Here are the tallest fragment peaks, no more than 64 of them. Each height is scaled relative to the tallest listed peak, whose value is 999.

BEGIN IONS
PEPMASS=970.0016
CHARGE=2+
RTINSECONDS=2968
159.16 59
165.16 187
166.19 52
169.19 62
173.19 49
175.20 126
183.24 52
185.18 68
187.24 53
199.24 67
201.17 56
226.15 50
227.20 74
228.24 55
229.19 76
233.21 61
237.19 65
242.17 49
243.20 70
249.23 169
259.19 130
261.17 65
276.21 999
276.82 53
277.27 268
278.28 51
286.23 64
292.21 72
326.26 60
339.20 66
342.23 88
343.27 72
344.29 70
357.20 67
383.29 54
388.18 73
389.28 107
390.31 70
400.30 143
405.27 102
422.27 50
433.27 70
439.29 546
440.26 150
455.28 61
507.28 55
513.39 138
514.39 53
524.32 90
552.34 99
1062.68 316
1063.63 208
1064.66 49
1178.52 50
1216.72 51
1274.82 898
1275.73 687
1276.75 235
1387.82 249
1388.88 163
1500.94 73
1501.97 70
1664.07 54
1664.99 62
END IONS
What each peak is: b2 = 276.21, y12 = 1274.82, y12 isotope = 1275.73, b3 = 439.29, y10 = 1062.68, y13 = 1387.82, y10 isotope = 1063.63, y13 isotope = 1388.88, b3 isotope = 440.26, y4 = 400.30, y5 = 513.39, b2-NH3 = 259.19, y1 = 175.20, b4 = 552.34, a4 = 524.32, y2-NH3 = 229.19, y14 = 1500.94, y3 = 343.27, y14 isotope = 1501.97, y15 isotope = 1664.99, y3-NH3 = 326.26, y4-NH3 = 383.29, y15 = 1664.07, y5 isotope = 514.39, b3-NH3 = 422.27
Putative peptide: FQYILPDGSYLEIGPAR
Reliability: very strong
Calculated monoisotopic mass: 1937.9887 Da
Explained intensity: 64%
Backbone bonds with an ion: 9 of 16
From protein: Beta-centractin (551438, A0A7M7TFU6)
Location: 239-255
Protein's organism: Apis mellifera
Residues the ladder does not order: F1-Q2, P6-D7, G8-E12, P15-A16

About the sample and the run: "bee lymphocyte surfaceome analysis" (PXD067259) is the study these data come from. Material from Apis mellifera was analysed. Experimental condition: material: hemocytes; extract: cell-surface tryptic shaving peptides. The peptides result from digestion with trypsin. Acquired on Orbitrap Exploris 240 with HCD. Low-resolution MS/MS; allow 0.5 m/z on fragment masses.